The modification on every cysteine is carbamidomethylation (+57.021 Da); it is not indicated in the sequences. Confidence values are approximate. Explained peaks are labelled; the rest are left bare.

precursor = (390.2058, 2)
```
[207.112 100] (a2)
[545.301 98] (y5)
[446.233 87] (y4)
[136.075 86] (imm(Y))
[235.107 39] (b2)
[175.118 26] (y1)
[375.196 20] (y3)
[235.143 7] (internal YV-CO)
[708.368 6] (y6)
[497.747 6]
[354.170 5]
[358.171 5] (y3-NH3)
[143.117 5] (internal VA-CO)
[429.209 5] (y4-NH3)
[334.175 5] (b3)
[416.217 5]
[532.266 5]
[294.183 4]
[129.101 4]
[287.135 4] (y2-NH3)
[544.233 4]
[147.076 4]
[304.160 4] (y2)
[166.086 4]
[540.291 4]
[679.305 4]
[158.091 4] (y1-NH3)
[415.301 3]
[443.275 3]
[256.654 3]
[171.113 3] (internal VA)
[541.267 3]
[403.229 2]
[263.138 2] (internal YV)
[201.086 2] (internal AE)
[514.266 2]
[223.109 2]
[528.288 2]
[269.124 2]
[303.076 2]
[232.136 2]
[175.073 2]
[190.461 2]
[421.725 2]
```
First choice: AYVAAER (secure, 99%)
PTMs: none
Mass error: -0.4 ppm
Share of listed intensity explained: 86%
Cleavages seen: 6 of 6
Taxon: Caenorhabditis elegans
Order taken from the database: none

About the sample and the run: The sample was obtained from Caenorhabditis elegans. Sample conditions: material: embryos; treatment: heat stress (26 °C); extract: GFP-Trap immunoprecipitation. Proteolysis: trypsin. Instrument: Orbitrap Exploris 480 (fragmentation by HCD).